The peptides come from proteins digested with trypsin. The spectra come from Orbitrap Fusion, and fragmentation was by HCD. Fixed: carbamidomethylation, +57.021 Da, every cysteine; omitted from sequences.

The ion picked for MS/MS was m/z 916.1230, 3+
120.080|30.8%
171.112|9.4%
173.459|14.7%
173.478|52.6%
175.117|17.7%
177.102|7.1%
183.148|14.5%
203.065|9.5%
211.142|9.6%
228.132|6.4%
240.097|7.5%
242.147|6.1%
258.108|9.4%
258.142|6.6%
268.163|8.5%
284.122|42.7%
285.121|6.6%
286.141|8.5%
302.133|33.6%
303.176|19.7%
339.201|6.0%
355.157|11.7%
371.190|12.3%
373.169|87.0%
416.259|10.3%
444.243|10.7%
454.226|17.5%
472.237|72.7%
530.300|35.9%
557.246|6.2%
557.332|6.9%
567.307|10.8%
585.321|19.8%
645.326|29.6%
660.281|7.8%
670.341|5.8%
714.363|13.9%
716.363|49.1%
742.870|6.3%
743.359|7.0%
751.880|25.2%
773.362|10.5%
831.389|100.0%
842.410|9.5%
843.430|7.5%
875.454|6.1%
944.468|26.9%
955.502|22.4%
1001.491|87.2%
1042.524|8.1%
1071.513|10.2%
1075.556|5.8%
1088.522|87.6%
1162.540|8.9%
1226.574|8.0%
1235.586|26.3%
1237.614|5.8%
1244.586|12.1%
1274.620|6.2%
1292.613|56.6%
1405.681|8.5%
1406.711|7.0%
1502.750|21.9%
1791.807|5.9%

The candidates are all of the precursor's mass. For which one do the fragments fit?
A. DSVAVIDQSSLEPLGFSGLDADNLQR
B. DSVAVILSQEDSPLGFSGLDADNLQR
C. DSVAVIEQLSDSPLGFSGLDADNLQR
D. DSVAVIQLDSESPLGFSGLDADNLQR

Select C (DSVAVIEQLSDSPLGFSGLDADNLQR).

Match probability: 0.99
Annotated peaks: 831.39 = y7; 1088.52 = y10; 1001.49 = y9; 373.17 = b4; 472.24 = b5; 1292.61 = y12; 716.36 = y6; 284.12 = b3-18; 530.30 = y4; 302.13 = b3; 120.08 = imm. F; 645.33 = y5; 944.47 = y8; 1235.59 = y11; 751.88 = y14^2+; 955.50 = b9; 1502.75 = y14; 585.32 = b6; 303.18 = y2; 175.12 = y1; 454.23 = b5-18; 183.15 = int PL-28; 714.36 = b7; 371.19 = int IEQ; 1244.59 = b12; 355.16 = b4-18; 567.31 = b6-18; 444.24 = a5; 416.26 = y3; 211.14 = int PL; 842.41 = b8; 203.07 = b2; 171.11 = int VA; 258.11 = int EQ; 1405.68 = y13; 268.16 = int PLG; 1042.52 = b10; 1226.57 = b12-18; 240.10 = int EQ-18; 743.36 = y14-17^2+; 258.14 = int SVA; 228.13 = int NL; 742.87 = y14-18^2+; 242.15 = int QL